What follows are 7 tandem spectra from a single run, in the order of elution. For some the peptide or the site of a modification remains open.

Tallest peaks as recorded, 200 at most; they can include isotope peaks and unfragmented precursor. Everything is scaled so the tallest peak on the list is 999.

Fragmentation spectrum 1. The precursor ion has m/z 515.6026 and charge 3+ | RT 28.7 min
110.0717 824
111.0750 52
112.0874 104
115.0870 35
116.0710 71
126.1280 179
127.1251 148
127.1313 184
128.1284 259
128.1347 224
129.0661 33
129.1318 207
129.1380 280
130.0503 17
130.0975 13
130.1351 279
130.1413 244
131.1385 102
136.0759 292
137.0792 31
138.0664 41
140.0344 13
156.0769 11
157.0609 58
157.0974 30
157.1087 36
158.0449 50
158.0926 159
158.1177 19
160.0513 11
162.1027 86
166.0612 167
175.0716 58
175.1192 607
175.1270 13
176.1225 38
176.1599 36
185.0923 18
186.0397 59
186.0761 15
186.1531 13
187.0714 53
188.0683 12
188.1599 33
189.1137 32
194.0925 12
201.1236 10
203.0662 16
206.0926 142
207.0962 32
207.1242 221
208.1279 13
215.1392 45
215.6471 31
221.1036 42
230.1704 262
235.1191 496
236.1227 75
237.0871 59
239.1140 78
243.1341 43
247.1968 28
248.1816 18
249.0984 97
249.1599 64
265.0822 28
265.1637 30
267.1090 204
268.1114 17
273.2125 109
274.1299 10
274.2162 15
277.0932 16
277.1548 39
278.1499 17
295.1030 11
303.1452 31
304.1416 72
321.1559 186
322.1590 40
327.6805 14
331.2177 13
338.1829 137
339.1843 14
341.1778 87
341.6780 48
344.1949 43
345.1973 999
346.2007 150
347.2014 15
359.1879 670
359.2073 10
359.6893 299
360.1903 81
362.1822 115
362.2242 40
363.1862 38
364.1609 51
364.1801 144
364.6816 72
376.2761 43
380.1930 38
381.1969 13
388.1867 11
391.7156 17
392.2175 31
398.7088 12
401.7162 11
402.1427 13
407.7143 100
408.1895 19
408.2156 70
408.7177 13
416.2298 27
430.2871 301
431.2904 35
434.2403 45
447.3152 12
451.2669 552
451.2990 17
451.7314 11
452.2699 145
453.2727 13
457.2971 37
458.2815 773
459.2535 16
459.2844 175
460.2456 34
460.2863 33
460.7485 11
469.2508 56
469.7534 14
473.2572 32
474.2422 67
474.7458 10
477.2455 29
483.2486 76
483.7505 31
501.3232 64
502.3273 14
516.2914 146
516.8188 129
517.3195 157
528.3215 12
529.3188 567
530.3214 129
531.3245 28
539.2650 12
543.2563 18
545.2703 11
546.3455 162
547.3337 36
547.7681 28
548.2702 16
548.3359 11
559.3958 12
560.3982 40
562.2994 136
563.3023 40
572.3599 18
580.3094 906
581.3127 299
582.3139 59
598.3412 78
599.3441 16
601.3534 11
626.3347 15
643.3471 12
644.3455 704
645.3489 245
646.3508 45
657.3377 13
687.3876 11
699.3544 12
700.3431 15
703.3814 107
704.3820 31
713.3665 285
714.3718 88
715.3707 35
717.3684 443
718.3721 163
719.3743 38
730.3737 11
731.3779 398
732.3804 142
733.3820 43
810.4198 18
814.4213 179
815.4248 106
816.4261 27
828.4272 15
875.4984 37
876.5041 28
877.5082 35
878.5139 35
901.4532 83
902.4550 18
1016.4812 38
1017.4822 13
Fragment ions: 110.0717 immonium H; 111.0750 immonium H M+1; 112.0874 immonium R-NH3; 126.1280 tag reporter; 127.1251 tag reporter; 127.1313 tag reporter; 128.1284 tag reporter; 128.1347 tag reporter; 129.1318 tag reporter; 129.1380 tag reporter; 130.1351 tag reporter; 130.1413 tag reporter; 131.1385 tag reporter; 136.0759 immonium Y; 137.0792 immonium Y M+1; 157.0974 int(SP-CO); 157.1087 y1-H2O; 158.0926 y1-NH3; 175.0716 int(N[Deamidated]S-CO); 175.1192 y1; 176.1225 y1 M+1; 185.0923 int(SP); 187.0714 int(AN[Deamidated]); 203.0662 int(N[Deamidated]S); 207.1242 int(PH-CO); 208.1279 int(PH-CO) M+1; 215.1392 int(EL-CO); 230.1704 intact tag; 235.1191 int(PH); 236.1227 int(PH) M+1; 239.1140 int(HE-CO); 243.1341 int(EL); 249.0984 int(HE-H2O); 249.1599 int(LY-CO); 267.1090 int(HE); 268.1114 int(HE) M+1; 277.1548 int(LY); 321.1559 y2-NH3; 322.1590 y2-NH3 M+1; 338.1829 y2; 339.1843 y2 M+1; 345.1973 b1; 346.2007 b1 M+1; 347.2014 b1 M+2; 359.1879 y5^2; 359.6893 y5^2 M+1; 360.1903 y5^2 M+2; 362.1822 int(HEL-H2O); 363.1862 int(HEL-H2O) M+1; 364.1609 int(PHE); 380.1930 int(HEL); 381.1969 int(HEL) M+1; 398.7088 y6-H2O^2; 407.7143 y6^2; 408.2156 y6^2 M+1; 408.7177 y6^2 M+2; 430.2871 a2; 431.2904 a2 M+1; 434.2403 y3-NH3; 451.2669 y3; 452.2699 y3 M+1; 453.2727 y3 M+2; 458.2815 b2; 459.2844 b2 M+1; 460.2863 b2 M+2; 474.2422 b7-H2O^2; 474.7458 b7-H2O^2 M+1; 477.2455 int(PHEL); 483.2486 b7^2; 483.7505 b7^2 M+1; 501.3232 a3; 502.3273 a3 M+1; 529.3188 b3; 530.3214 b3 M+1; 531.3245 b3 M+2; 543.2563 int(HELY); 547.7681 b8^2; 548.2702 b8^2 M+1; 562.2994 y4-H2O; 563.3023 y4-H2O M+1; 580.3094 y4; 581.3127 y4 M+1; 582.3139 y4 M+2; 626.3347 b4-H2O; 644.3455 b4; 645.3489 b4 M+1; 646.3508 b4 M+2; 699.3544 y5-H2O; 700.3431 y5-NH3; 703.3814 a5; 704.3820 a5 M+1; 713.3665 b5-H2O; 714.3718 b5-H2O M+1; 715.3707 b5-H2O M+2; 717.3684 y5; 718.3721 y5 M+1; 719.3743 y5 M+2; 731.3779 b5; 732.3804 b5 M+1; 733.3820 b5 M+2; 810.4198 b6-H2O; 814.4213 y6; 815.4248 y6 M+1; 816.4261 y6 M+2; 828.4272 b6; 901.4532 y7; 902.4550 y7 M+1; 1016.4812 y8; 1017.4822 y8 M+1
ID: [TMT6plex]-DIAN[Deamidated]SPHELYR
Est. probability: 99%
Cleavages seen: 10 of 10

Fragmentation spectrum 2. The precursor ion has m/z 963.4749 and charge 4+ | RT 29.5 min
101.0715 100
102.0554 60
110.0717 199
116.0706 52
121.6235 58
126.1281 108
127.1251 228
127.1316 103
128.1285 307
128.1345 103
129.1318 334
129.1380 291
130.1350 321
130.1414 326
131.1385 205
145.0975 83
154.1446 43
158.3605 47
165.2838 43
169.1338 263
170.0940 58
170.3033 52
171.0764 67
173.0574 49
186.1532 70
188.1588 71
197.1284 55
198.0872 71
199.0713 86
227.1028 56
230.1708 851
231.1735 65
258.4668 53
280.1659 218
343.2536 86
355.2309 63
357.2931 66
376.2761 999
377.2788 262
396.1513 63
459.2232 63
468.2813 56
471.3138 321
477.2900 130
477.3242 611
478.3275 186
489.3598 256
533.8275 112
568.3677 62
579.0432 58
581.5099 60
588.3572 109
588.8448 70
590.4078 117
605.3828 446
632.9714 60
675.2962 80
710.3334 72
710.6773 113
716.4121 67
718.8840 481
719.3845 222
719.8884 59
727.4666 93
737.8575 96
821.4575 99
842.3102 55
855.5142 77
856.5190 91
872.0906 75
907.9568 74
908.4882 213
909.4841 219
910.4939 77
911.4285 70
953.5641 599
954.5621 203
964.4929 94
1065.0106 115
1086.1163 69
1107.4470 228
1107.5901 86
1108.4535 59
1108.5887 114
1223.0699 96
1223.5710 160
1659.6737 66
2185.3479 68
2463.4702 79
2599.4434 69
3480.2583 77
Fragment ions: 101.0715 immonium Q; 102.0554 immonium E; 110.0717 immonium H; 126.1281 tag reporter; 127.1251 tag reporter; 127.1316 tag reporter; 128.1285 tag reporter; 128.1345 tag reporter; 129.1318 tag reporter; 129.1380 tag reporter; 130.1350 tag reporter; 130.1414 tag reporter; 131.1385 tag reporter; 230.1708 intact tag; 231.1735 intact tag M+1; 343.2536 b1; 376.2761 y1; 377.2788 y1 M+1; 471.3138 b2; 477.3242 y2; 478.3275 y2 M+1; 568.3677 b3; 588.3572 y3-NH3; 605.3828 y3; 716.4121 y4-H2O; 821.4575 y5; 855.5142 b6; 856.5190 b6 M+1; 908.4882 y6; 909.4841 y6 M+1; 910.4939 y6 M+2; 1065.0106 b17^2
ID: [TMT6plex]-LQPSTVHDYRQEEGGSDGEEPVTAQSSEQTK[TMT6plex] with an M+3 precursor
Est. probability: 90%
Cleavages seen: 10 of 30

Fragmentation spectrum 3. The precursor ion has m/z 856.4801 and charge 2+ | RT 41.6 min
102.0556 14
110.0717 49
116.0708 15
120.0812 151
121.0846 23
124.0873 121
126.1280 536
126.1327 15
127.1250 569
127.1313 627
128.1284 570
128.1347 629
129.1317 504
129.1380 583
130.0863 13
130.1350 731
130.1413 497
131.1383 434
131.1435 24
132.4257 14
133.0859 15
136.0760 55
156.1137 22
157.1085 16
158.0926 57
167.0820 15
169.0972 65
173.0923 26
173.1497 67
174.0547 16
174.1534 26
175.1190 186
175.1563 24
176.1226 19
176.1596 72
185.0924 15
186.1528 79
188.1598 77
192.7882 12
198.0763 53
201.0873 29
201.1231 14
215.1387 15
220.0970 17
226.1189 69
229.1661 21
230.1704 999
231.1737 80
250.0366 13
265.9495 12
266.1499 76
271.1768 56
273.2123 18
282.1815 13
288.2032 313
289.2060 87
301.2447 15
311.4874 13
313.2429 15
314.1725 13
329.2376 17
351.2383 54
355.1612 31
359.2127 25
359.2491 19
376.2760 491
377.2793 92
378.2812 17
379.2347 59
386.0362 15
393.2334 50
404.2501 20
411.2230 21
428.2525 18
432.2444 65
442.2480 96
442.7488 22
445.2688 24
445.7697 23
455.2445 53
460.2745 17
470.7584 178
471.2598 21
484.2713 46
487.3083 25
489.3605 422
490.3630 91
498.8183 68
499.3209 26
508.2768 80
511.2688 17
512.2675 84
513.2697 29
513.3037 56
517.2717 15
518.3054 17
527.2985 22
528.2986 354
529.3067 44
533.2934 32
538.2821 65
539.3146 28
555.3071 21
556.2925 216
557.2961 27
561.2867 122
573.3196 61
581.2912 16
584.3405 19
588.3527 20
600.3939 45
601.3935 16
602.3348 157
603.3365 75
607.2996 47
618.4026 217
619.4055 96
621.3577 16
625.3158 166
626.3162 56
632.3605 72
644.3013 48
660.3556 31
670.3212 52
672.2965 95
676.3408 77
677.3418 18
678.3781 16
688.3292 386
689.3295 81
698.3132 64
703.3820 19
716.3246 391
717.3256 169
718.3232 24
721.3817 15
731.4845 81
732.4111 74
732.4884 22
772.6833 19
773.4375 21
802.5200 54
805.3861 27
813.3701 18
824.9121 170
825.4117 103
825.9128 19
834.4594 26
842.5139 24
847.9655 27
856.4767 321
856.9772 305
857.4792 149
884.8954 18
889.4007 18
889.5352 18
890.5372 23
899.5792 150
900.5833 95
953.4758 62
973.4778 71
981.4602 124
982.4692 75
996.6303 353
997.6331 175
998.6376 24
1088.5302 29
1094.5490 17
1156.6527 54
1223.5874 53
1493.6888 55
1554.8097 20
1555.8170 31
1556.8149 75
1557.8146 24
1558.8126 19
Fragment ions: 102.0556 immonium E; 126.1280 tag reporter; 126.1327 tag reporter; 127.1250 tag reporter; 127.1313 tag reporter; 128.1284 tag reporter; 128.1347 tag reporter; 129.1317 tag reporter; 129.1380 tag reporter; 130.1350 tag reporter; 130.1413 tag reporter; 131.1383 tag reporter; 131.1435 tag reporter; 230.1704 intact tag; 231.1737 intact tag M+1; 266.1499 int(PPA); 282.1815 int(PAI); 314.1725 int(AIE); 359.2491 y1-NH3; 376.2760 y1; 377.2793 y1 M+1; 378.2812 y1 M+2; 379.2347 int(PPAI); 411.2230 int(PAIE); 455.2445 b2; 489.3605 y2; 490.3630 y2 M+1; 498.8183 y7^2; 499.3209 y7^2 M+1; 508.2768 int(PPAIE); 528.2986 a3; 529.3067 a3 M+1; 538.2821 b3-H2O; 556.2925 b3; 557.2961 b3 M+1; 600.3939 y3-H2O; 601.3935 y3-H2O M+1; 618.4026 y3; 619.4055 y3 M+1; 621.3577 int(PPAIEL); 688.3292 a4; 689.3295 a4 M+1; 698.3132 b4-H2O; 716.3246 b4; 717.3256 b4 M+1; 718.3232 b4 M+2; 731.4845 y4; 732.4884 y4 M+1; 802.5200 y5; 813.3701 b5; 847.9655 p-NH3^2; 856.4767 p^2; 856.9772 p^2 M+1; 857.4792 p^2 M+2; 899.5792 y6; 900.5833 y6 M+1; 953.4758 a7; 981.4602 b7; 982.4692 b7 M+1; 996.6303 y7; 997.6331 y7 M+1; 998.6376 y7 M+2; 1094.5490 b8; 1156.6527 y8; 1223.5874 b9
ID: [TMT6plex]-D[Dehydrated]QTC[Carbamidomethyl]PPAIELK[TMT6plex]
Est. probability: 85%
Cleavages seen: 9 of 10

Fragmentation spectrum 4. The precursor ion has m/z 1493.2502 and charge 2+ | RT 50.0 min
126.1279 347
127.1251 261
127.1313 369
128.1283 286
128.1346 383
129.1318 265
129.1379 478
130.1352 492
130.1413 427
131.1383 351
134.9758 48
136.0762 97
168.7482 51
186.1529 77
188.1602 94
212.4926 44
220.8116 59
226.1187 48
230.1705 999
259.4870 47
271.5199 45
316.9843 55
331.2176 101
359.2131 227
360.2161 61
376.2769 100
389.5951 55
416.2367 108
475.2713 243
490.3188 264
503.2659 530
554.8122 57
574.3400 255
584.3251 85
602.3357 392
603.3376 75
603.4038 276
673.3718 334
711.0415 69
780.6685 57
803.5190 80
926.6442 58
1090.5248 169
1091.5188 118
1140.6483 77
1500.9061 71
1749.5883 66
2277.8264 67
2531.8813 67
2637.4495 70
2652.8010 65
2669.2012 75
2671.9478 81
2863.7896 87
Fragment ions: 126.1279 tag reporter; 127.1251 tag reporter; 127.1313 tag reporter; 128.1283 tag reporter; 128.1346 tag reporter; 129.1318 tag reporter; 129.1379 tag reporter; 130.1352 tag reporter; 130.1413 tag reporter; 131.1383 tag reporter; 136.0762 immonium Y; 230.1705 intact tag; 331.2176 a1; 359.2131 b1; 360.2161 b1 M+1; 376.2769 y1; 416.2367 b2; 475.2713 a3; 490.3188 y2; 503.2659 b3; 574.3400 a4; 584.3251 b4-H2O; 602.3357 b4; 603.3376 b4 M+1; 603.4038 y3; 673.3718 b5; 803.5190 y5; 1090.5248 b9; 1091.5188 b9 M+1; 1140.6483 y8
ID: [TMT6plex]-EGSVASTNDYVSQNYSYSSILNK[TMT6plex] with an M+1 precursor
Est. probability: 98%
Cleavages seen: 11 of 22

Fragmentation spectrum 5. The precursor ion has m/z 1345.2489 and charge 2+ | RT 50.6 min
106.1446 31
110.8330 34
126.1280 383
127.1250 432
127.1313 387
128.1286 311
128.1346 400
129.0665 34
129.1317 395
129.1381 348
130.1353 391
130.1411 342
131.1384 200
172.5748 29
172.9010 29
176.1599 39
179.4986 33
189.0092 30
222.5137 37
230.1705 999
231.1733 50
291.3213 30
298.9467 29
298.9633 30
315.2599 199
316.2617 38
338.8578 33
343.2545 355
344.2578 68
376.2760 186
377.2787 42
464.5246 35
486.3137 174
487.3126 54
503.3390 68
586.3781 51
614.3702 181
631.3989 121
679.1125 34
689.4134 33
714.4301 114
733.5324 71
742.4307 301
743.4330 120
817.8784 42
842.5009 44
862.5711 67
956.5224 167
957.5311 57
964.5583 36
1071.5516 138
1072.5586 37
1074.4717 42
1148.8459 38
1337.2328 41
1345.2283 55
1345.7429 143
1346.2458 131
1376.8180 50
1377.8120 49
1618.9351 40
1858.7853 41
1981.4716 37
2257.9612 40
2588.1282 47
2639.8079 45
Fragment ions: 126.1280 tag reporter; 127.1250 tag reporter; 127.1313 tag reporter; 128.1286 tag reporter; 128.1346 tag reporter; 129.1317 tag reporter; 129.1381 tag reporter; 130.1353 tag reporter; 130.1411 tag reporter; 131.1384 tag reporter; 230.1705 intact tag; 231.1733 intact tag M+1; 315.2599 a1; 316.2617 a1 M+1; 343.2545 b1; 344.2578 b1 M+1; 376.2760 y1; 377.2787 y1 M+1; 486.3137 b2; 487.3126 b2 M+1; 586.3781 a3; 614.3702 b3; 714.4301 a4; 733.5324 y2; 742.4307 b4; 743.4330 b4 M+1; 862.5711 y3; 956.5224 b6; 957.5311 b6 M+1; 1071.5516 b7; 1072.5586 b7 M+1; 1376.8180 y8; 1377.8120 y8 M+1; 1618.9351 y10
ID: [TMT6plex]-LE[Methyl]QQVDDLEGSLEQEK[TMT6plex]K[TMT6plex]
Est. probability: 90%
Cleavages seen: 10 of 16

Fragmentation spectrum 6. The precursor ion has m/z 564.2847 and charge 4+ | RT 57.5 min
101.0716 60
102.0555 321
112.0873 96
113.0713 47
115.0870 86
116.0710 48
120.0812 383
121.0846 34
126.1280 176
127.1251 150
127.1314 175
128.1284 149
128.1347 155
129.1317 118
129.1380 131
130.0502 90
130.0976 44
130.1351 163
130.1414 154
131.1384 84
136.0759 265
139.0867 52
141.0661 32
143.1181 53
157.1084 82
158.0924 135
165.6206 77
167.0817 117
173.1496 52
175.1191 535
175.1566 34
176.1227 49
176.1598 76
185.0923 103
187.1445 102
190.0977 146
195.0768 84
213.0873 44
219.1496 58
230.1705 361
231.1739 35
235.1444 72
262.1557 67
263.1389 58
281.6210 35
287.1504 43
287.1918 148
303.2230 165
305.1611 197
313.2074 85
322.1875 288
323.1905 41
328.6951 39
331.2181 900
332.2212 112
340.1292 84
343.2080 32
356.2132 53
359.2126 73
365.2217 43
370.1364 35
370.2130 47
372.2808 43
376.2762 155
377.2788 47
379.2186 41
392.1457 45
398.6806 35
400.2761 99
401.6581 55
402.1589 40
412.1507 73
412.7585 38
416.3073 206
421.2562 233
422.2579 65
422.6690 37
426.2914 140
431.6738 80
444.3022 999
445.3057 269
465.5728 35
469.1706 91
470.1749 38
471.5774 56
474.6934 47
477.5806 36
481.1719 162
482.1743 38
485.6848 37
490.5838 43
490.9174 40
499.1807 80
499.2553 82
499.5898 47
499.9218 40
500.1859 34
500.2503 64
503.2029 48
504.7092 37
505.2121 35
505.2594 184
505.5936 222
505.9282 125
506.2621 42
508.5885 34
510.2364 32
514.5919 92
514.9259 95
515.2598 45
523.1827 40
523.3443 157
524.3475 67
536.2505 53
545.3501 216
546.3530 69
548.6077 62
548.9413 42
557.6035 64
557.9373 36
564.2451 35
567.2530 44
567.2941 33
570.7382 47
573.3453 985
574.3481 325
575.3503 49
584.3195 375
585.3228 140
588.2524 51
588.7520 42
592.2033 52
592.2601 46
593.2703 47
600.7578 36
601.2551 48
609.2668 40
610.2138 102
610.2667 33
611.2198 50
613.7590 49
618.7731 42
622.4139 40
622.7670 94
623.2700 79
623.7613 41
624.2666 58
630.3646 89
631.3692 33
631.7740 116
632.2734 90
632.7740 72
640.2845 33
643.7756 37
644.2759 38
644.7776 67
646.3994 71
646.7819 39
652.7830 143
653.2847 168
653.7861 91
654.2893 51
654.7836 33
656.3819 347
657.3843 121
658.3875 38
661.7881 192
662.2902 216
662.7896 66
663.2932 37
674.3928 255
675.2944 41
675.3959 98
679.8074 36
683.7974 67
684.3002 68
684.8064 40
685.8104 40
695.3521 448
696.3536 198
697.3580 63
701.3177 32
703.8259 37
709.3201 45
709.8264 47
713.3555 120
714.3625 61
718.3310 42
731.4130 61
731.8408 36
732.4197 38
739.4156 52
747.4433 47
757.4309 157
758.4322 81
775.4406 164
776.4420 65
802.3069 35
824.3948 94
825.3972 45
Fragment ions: 102.0555 immonium E; 112.0873 immonium R-NH3; 120.0812 immonium F; 121.0846 immonium F M+1; 126.1280 tag reporter; 127.1251 tag reporter; 127.1314 tag reporter; 128.1284 tag reporter; 128.1347 tag reporter; 129.1317 tag reporter; 129.1380 tag reporter; 130.1351 tag reporter; 130.1414 tag reporter; 131.1384 tag reporter; 136.0759 immonium Y; 157.1084 y1-H2O; 158.0924 y1-NH3; 175.1191 y1; 176.1227 y1 M+1; 230.1705 intact tag; 231.1739 intact tag M+1; 235.1444 int(YV-CO); 263.1389 int(YV); 303.2230 a1; 305.1611 y2-NH3; 322.1875 y2; 323.1905 y2 M+1; 331.2181 b1; 332.2212 b1 M+1; 416.3073 a2; 421.2562 y3; 422.2579 y3 M+1; 426.2914 b2-H2O; 431.6738 y6-H2O^2; 444.3022 b2; 445.3057 b2 M+1; 504.7092 y8^2; 505.2121 y8^2 M+1; 545.3501 a3; 546.3530 a3 M+1; 567.2941 y4-NH3; 573.3453 b3; 574.3481 b3 M+1; 575.3503 b3 M+2; 584.3195 y4; 585.3228 y4 M+1; 631.7740 y11-NH3^2; 632.2734 y11-NH3^2 M+1; 632.7740 y11-NH3^2 M+2; 640.2845 y11^2; 646.3994 a4; 656.3819 b4-H2O; 657.3843 b4-H2O M+1; 658.3875 b4-H2O M+2; 674.3928 b4; 675.2944 y12-NH3^2; 675.3959 b4 M+1; 683.7974 y12^2; 684.3002 y12^2 M+1; 684.8064 y12^2 M+2; 695.3521 y5-H2O; 696.3536 y5-H2O M+1; 697.3580 y5-H2O M+2; 713.3555 y5; 714.3625 y5 M+1; 747.4433 a5; 757.4309 b5-H2O; 758.4322 b5-H2O M+1; 775.4406 b5; 776.4420 b5 M+1
ID: [TMT6plex]-TLETTISGLTAGEEYVFR and a calcium ion in place of two protons (+37.947 Da), position not fixed by the fragments
Est. probability: 90%

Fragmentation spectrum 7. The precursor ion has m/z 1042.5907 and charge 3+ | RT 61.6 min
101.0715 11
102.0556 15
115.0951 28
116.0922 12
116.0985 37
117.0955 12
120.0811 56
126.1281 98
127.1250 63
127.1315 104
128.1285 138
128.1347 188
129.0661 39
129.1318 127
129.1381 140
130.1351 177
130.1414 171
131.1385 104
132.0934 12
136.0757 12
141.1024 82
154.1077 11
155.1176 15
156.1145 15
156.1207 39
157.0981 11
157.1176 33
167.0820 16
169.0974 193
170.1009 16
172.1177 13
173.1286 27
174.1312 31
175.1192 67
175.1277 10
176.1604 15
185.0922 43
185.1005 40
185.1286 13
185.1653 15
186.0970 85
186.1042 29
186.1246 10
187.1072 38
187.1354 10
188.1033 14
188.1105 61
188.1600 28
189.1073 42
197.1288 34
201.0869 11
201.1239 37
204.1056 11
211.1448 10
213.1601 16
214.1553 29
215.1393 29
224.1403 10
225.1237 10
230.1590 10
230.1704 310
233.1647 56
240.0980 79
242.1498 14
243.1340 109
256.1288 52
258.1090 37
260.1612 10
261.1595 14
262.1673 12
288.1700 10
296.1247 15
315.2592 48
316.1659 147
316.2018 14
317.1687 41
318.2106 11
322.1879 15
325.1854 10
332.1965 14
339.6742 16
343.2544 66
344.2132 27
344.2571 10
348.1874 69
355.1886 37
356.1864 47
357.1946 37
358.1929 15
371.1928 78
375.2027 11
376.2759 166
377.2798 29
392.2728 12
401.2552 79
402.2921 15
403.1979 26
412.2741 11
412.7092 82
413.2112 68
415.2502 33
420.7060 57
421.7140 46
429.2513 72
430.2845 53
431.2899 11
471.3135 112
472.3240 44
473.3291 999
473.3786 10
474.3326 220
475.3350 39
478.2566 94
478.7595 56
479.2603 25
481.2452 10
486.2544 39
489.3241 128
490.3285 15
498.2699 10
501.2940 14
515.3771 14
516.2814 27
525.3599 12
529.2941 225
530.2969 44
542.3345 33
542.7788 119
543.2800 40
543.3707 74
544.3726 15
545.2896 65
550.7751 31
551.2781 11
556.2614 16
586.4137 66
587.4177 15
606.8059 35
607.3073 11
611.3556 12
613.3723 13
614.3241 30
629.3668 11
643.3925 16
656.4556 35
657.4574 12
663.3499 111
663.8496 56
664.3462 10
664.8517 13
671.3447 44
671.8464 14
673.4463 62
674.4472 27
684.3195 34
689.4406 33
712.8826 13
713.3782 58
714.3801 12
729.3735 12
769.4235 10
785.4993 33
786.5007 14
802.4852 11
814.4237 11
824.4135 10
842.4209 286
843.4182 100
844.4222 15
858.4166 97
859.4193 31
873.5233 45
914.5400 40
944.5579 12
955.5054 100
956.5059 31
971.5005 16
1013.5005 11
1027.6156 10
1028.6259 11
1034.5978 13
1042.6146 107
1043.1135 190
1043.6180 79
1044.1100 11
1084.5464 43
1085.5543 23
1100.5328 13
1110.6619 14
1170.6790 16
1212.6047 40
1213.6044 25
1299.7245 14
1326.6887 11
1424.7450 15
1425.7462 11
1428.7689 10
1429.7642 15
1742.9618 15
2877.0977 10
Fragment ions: 101.0715 immonium Q; 102.0556 immonium E; 120.0811 immonium F; 126.1281 tag reporter; 127.1250 tag reporter; 127.1315 tag reporter; 128.1285 tag reporter; 128.1347 tag reporter; 129.1318 tag reporter; 129.1381 tag reporter; 130.1351 tag reporter; 130.1414 tag reporter; 131.1385 tag reporter; 230.1704 intact tag; 332.1965 int(AFI); 344.2132 b1; 371.1928 int(LEQ); 376.2759 y1; 377.2798 y1 M+1; 415.2502 b2; 473.3291 y2; 474.3326 y2 M+1; 475.3350 y2 M+2; 501.2940 a3; 529.2941 b3; 530.2969 b3 M+1; 556.2614 int(PSELE); 586.4137 y3; 587.4177 y3 M+1; 629.3668 int(P[Oxidation]AFILA); 673.4463 y4; 674.4472 y4 M+1; 684.3195 int(PSELEQ); 713.3782 b5; 714.3801 b5 M+1; 802.4852 y5; 814.4237 a6; 824.4135 b6-H2O; 842.4209 b6; 843.4182 b6 M+1; 844.4222 b6 M+2; 873.5233 y6; 944.5579 y7; 955.5054 b7; 956.5059 b7 M+1; 1084.5464 b8; 1085.5543 b8 M+1; 1212.6047 b9; 1213.6044 b9 M+1
ID: [TMT6plex]-NANPSELEQIVLSP[Oxidation]AFILAAESLPK[TMT6plex]
Est. probability: 65%

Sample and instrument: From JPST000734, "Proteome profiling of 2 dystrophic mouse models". The sample was prepared from Mus musculus. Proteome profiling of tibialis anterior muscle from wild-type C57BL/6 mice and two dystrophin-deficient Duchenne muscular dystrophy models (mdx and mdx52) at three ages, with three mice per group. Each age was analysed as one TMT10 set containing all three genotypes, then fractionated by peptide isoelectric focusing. Experimental condition: strain: C57BL/6 background; material: tibialis anterior muscle; health: mixed: healthy and Duchenne muscular dystrophy models; time: 80 weeks of age; multiplexed genotypes: wild type, mdx, mdx52 (3 mice each); fraction: IEF fraction 34. Protein digestion was performed with trypsin. MS/MS on Q Exactive, fragmentation by HCD.